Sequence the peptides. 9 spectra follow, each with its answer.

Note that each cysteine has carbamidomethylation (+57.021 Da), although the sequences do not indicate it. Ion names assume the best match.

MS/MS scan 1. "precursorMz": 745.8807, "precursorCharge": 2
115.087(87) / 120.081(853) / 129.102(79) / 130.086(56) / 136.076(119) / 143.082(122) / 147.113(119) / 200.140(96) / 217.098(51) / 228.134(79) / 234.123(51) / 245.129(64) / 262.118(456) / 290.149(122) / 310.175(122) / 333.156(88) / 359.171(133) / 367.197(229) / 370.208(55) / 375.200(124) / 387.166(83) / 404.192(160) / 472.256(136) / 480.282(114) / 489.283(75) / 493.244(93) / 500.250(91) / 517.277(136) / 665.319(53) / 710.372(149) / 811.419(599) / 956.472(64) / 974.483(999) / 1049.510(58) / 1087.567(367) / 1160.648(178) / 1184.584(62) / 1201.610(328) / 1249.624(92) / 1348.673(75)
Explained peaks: a2+ (115.09) | imm. F (120.08) | y1-H2O+ (129.10) | y1-NH3+ (130.09) | imm. Y (136.08) | b2+ (143.08) | y1+ (147.11) | internal NL-CO (200.14) | internal NL (228.13) | internal FN-CO (234.12) | internal FN (262.12) | b3+ (290.15) | y2+ (310.18) | internal AFN (333.16) | y3+ (367.20) | internal FNL (375.20) | b4-NH3+ (387.17) | b4+ (404.19) | y4+ (480.28) | a5+ (489.28) | b5-NH3+ (500.25) | b5+ (517.28) | y6+ (710.37) | y7+ (811.42) | y8-H2O+ (956.47) | y8+ (974.48) | y9+ (1087.57) | y10-NH3+ (1184.58) | y10+ (1201.61) | y11+ (1348.67)
Sequence: AAFNLYTETLGYK 0.99
Modifications: none; Theoretical neutral mass: 1489.7453 Da; Explained intensity: 87%; Observed mass: 1489.747 Da; Order not shown by the fragments: E8-T9

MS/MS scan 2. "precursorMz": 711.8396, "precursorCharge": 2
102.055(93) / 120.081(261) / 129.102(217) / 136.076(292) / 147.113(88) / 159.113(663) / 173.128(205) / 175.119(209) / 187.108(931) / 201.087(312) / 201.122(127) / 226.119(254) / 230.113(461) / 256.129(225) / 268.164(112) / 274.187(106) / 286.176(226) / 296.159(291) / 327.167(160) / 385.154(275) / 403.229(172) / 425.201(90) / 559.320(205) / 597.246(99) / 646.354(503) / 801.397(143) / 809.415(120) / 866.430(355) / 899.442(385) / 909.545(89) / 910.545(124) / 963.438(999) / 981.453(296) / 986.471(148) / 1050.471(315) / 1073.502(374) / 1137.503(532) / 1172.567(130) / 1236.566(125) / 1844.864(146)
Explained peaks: imm. F (120.08) | imm. Y (136.08) | a2+ (159.11) | y1+ (175.12) | b2+ (187.11) | b3-H2O+ (268.16) | b3+ (286.18) | y7-CH4SO+ (899.44) | y7+ (963.44) | y8-CH4SO+ (986.47) | y8+ (1050.47) | y9-CH4SO+ (1073.50) | y9+ (1137.50) | y10-CH4SO+ (1172.57) | y10+ (1236.57)
Sequence: SVVSSPFM[Oxidation]YSFR 0.90
Modifications: oxidation on M8; Theoretical neutral mass: 1421.6649 Da; Explained intensity: 53%; Observed mass: 1421.665 Da; Order not shown by the fragments: S1-V2, P6-F11

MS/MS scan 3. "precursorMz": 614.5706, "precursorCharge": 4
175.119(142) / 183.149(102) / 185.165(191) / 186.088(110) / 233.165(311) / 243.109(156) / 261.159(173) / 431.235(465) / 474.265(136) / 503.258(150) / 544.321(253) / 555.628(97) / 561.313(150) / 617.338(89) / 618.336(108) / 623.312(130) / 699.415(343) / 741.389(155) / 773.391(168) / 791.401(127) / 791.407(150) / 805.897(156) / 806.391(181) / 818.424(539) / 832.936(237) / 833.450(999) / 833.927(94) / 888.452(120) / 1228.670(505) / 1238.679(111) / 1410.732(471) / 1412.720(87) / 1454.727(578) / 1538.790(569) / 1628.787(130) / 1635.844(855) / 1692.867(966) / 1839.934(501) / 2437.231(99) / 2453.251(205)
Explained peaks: y1+ (175.12) | internal NA (186.09) | a2+ (233.17) | internal NAG (243.11) | b2+ (261.16) | y4+ (474.27) | b5+ (503.26) | y6+ (699.42) | y14++ (741.39) | y16++ (818.42) | y11+ (1238.68) | y13+ (1410.73) | y15+ (1538.79) | y16+ (1635.84) | y17+ (1692.87) | y18+ (1839.93)
Sequence: FLNAGIFGPGAGDTSHTLPKPTTR 0.99
Modifications: none; Theoretical neutral mass: 2454.2656 Da; Explained intensity: 51%; Observed mass: 2454.253 Da; Order not shown by the fragments: F1-L2, N3-G5, G12-D13, T14-L18, P19-K20, P21-T23

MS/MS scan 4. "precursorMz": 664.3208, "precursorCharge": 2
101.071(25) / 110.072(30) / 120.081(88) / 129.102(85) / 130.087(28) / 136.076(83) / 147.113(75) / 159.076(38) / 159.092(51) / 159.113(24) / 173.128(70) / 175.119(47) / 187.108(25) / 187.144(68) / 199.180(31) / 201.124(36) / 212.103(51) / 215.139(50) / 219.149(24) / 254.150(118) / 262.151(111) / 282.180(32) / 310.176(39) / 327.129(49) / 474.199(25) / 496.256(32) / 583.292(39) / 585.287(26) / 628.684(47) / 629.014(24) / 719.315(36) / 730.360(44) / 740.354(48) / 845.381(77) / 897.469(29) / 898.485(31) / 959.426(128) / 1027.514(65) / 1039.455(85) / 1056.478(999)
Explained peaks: imm. F (120.08) | y1-H2O+ (129.10) | y1-NH3+ (130.09) | imm. Y (136.08) | y1+ (147.11) | b2+ (159.08) | imm. W (159.09) | internal SI-CO (173.13) | internal SI (201.12) | internal PN (212.10) | b3-H2O+ (254.15) | y2+ (310.18) | internal PND (327.13) | internal PNDF (474.20) | y3+ (496.26) | y4+ (583.29) | y9++ (585.29) | y5+ (730.36) | y6+ (845.38) | y7+ (959.43) | y8-NH3+ (1039.46) | y8+ (1056.48)
Sequence: ASIPNDFSWYK 0.99
Modifications: none; Theoretical neutral mass: 1326.6245 Da; Explained intensity: 75%; Observed mass: 1326.627 Da; Order not shown by the fragments: A1-S2

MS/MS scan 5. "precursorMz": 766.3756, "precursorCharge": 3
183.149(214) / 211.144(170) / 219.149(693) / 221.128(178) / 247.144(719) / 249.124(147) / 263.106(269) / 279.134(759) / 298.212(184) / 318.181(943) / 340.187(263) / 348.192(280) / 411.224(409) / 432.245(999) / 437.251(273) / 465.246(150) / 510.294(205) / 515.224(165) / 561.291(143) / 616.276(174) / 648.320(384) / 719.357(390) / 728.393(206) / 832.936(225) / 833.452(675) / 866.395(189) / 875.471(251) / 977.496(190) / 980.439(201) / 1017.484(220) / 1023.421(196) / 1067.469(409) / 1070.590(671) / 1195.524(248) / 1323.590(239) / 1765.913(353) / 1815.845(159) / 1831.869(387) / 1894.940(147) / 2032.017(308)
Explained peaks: internal PI-CO (183.15) | internal PI (211.14) | a2+ (219.15) | b2+ (247.14) | b3+ (318.18) | internal PIE (340.19) | internal PIEA (411.22) | y4+ (432.25) | a4+ (437.25) | b4+ (465.25) | internal PIEAV (510.29) | y5+ (561.29) | y6+ (648.32) | y7+ (719.36) | y8+ (866.40) | b8+ (875.47) | y9+ (980.44) | y19-NH3++ (1017.48) | y10+ (1067.47) | y11+ (1195.52) | y12+ (1323.59) | y17-NH3+ (1815.85)
Sequence: FVAFPIEAVQQSNM[Oxidation]ASEPTSK 0.99
Modifications: oxidation on M14; Theoretical neutral mass: 2296.1045 Da; Explained intensity: 59%; Observed mass: 2296.105 Da; Order not shown by the fragments: F1-V2, P5-A8, P18-K21

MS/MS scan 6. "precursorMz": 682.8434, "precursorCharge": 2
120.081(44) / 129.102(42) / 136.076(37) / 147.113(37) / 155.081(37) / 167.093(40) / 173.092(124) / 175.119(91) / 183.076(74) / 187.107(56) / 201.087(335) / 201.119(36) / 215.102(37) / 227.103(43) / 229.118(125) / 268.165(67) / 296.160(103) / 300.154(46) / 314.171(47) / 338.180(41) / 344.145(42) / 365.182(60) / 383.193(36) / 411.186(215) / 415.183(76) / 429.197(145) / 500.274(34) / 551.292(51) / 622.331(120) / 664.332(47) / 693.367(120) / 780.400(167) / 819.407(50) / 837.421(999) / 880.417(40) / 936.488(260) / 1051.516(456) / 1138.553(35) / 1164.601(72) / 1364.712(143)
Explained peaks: imm. Y (136.08) | a2+ (173.09) | y1+ (175.12) | b2-H2O+ (183.08) | internal DV-CO (187.11) | b2+ (201.09) | internal DV (215.10) | internal ID (229.12) | b3-H2O+ (296.16) | internal AID (300.15) | b3+ (314.17) | y2+ (338.18) | b4-H2O+ (411.19) | b4+ (429.20) | y4+ (551.29) | y5+ (622.33) | y6+ (693.37) | y7+ (780.40) | y8-H2O+ (819.41) | y8+ (837.42) | y9+ (936.49) | y10+ (1051.52) | y11+ (1164.60)
Sequence: EAIDVGSAANVYR 0.99
Modifications: none; Theoretical neutral mass: 1363.6732 Da; Explained intensity: 81%; Observed mass: 1363.672 Da; Order not shown by the fragments: E1-A2, N10-V11

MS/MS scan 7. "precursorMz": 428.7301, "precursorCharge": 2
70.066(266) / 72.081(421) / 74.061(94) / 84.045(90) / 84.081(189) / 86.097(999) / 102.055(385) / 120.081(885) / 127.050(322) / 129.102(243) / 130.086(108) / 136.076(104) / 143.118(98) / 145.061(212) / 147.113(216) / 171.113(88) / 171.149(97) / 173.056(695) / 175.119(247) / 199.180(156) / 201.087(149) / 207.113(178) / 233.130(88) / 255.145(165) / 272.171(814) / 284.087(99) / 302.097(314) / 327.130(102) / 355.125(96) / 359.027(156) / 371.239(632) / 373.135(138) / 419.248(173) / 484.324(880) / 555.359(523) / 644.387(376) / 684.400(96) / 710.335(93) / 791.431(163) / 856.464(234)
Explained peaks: imm. P (70.07) | imm. V (72.08) | imm. E-H2O (84.05) | imm. L/I (86.10) | imm. E (102.06) | a2+ (145.06) | b2+ (173.06) | y1+ (175.12) | internal EA (201.09) | y2-NH3+ (255.15) | y2+ (272.17) | b3-H2O+ (284.09) | b3+ (302.10) | b4-H2O+ (355.13) | y3+ (371.24) | b4+ (373.14) | y4+ (484.32) | y5+ (555.36) | y6+ (684.40)
Sequence: GDEALVPR 0.99
Modifications: none; Theoretical neutral mass: 855.4450 Da; Explained intensity: 63%; Observed mass: 855.446 Da; Order not shown by the fragments: G1-D2

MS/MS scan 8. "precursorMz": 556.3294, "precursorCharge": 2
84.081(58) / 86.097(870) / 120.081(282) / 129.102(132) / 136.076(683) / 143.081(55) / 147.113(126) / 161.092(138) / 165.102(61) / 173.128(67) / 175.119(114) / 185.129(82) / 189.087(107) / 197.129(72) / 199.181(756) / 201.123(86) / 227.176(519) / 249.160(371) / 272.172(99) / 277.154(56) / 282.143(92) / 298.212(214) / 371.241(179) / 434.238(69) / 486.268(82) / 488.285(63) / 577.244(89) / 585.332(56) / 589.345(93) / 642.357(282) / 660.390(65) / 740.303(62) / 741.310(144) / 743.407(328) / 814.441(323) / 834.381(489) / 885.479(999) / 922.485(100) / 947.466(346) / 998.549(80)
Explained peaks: imm. L/I (86.10) | internal AA (143.08) | y1+ (175.12) | internal LA (185.13) | internal VP (197.13) | a2+ (199.18) | b2+ (227.18) | y2+ (272.17) | b3+ (298.21) | y3+ (371.24) | y9-H2O++ (434.24) | y4+ (486.27) | y5+ (585.33) | y6+ (642.36) | y7+ (743.41) | y8+ (814.44) | y9+ (885.48)
Sequence: ILAATGVDVPR 0.99
Modifications: none; Theoretical neutral mass: 1110.6397 Da; Explained intensity: 57%; Observed mass: 1110.644 Da; Order not shown by the fragments: none

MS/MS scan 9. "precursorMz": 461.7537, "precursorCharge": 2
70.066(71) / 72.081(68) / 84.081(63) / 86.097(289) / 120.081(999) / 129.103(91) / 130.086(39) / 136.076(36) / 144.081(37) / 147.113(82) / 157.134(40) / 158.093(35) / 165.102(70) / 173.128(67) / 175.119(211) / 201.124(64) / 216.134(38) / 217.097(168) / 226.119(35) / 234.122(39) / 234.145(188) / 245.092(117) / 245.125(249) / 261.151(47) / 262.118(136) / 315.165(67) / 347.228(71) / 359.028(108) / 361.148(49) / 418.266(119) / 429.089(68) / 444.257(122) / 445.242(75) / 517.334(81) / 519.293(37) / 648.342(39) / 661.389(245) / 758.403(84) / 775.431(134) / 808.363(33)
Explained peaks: imm. V (72.08) | imm. K-NH3 (84.08) | imm. L/I (86.10) | imm. F (120.08) | y1-H2O+ (129.10) | y1-NH3+ (130.09) | y1+ (147.11) | y4-NH3++ (201.12) | y2-H2O+ (216.13) | a2+ (234.12) | y2+ (234.15) | b2-NH3+ (245.09) | b2+ (262.12) | internal GSVA (315.17) | y3+ (347.23) | y4+ (418.27) | y5+ (517.33) | y7+ (661.39) | y8-NH3+ (758.40) | y8+ (775.43)
Sequence: FNGSVAISK 0.99
Modifications: none; Theoretical neutral mass: 921.4920 Da; Explained intensity: 65%; Observed mass: 921.493 Da; Order not shown by the fragments: G3-S4

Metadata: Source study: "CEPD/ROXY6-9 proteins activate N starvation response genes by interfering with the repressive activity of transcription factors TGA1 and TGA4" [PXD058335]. Sample: Arabidopsis thaliana. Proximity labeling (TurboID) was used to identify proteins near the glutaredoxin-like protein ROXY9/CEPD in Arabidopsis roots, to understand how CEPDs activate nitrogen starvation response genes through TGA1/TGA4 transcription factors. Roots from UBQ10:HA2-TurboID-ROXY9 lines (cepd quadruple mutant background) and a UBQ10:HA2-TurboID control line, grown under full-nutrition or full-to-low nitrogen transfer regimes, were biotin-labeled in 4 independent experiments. Enzyme: trypsin. The experiment used Q Exactive HF as its mass spectrometer. Fragment m/z values are singly charged equivalents where a charge could be assigned, and as recorded otherwise.